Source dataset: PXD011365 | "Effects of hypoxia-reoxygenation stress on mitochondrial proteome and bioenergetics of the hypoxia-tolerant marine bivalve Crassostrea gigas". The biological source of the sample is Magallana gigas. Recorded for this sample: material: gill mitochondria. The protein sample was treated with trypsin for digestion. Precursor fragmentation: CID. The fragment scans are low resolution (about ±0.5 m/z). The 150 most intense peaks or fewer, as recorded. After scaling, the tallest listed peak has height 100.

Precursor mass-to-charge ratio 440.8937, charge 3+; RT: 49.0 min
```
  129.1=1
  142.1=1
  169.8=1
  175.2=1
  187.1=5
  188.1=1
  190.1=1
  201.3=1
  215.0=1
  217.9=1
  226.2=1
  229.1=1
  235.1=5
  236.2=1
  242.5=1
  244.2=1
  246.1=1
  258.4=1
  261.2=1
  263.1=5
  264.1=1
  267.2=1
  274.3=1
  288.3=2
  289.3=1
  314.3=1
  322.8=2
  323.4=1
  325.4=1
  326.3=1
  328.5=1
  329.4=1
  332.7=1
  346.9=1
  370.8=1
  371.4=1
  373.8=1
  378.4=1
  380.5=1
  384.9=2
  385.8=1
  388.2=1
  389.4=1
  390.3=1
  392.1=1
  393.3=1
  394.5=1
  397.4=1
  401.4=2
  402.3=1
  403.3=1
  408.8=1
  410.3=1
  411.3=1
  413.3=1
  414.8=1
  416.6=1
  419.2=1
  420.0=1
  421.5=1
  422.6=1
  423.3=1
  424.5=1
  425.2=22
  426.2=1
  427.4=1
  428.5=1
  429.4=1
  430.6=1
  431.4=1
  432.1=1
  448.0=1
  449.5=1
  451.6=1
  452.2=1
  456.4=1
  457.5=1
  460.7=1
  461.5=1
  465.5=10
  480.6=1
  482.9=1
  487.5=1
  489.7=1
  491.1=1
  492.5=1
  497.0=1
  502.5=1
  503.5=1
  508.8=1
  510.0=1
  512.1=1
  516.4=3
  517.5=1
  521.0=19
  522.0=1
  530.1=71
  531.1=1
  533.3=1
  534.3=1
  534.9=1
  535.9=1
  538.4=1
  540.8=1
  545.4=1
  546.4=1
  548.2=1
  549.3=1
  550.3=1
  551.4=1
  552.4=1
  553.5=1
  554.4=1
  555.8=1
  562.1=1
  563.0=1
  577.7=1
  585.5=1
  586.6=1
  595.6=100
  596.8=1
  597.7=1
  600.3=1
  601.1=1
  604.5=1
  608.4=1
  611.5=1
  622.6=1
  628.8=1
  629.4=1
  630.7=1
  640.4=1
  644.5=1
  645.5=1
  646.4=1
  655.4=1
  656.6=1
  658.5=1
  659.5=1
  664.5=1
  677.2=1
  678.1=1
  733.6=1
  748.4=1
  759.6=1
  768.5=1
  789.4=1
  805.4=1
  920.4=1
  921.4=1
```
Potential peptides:
#1 MMEGLDKDIIR (confidence 99%)
Modifications: none
Chemical formula: C55H97N15O18S2
Monoisotopic mass: 1319.6577 Da
Precursor mass error: +1.2 ppm
Cleavages seen: 6 of 10
Measured neutral mass: 1319.659 Da
Peak identities: {"235.1": "a2", "263.1": "b2", "288.3": "y2", "322.8": "y5++", "465.5": "y8++", "516.4": "y4", "517.5": "y4 iso1", "521.0": "y9-H2O++", "530.1": "y9++", "595.6": "y10++"}